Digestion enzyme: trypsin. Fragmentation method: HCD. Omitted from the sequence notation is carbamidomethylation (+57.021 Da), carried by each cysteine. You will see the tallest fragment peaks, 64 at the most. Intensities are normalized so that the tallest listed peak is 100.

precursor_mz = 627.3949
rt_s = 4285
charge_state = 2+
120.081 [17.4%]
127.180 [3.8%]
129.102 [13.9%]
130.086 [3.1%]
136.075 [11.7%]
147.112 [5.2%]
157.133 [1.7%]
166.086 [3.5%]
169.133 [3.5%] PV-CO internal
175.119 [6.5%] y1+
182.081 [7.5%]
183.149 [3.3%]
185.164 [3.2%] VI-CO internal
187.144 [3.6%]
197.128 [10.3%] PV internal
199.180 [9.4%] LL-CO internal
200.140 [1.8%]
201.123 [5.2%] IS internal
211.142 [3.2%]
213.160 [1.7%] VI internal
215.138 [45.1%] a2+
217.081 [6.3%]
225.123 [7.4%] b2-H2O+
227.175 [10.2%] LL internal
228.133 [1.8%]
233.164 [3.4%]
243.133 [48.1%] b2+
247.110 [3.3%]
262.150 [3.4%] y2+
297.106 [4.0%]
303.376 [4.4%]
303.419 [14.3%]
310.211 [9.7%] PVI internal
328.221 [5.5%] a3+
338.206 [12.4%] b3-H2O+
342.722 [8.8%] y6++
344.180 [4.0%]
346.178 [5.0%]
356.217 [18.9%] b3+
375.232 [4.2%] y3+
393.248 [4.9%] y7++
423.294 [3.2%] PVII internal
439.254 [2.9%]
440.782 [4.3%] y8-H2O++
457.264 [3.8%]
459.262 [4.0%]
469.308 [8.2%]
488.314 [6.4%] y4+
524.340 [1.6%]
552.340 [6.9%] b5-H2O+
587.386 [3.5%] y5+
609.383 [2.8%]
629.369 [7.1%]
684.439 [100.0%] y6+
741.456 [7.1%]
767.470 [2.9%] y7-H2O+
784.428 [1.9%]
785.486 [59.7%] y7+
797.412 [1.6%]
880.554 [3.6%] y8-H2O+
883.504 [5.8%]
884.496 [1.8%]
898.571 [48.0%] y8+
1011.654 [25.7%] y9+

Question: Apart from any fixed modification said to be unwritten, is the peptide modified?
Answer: Negative.

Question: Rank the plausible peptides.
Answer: ELLLTPVIISR (0.99)

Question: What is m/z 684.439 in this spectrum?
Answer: m/z 684.439 is y6+: the last 6 residues (PVIISR), charge 1+.

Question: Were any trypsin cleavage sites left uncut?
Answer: It has none.

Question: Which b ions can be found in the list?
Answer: b2 and b3.

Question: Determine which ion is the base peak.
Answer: The ion at m/z 684.439 is y6+, corresponding to the last 6 residues (PVIISR), charge 1+.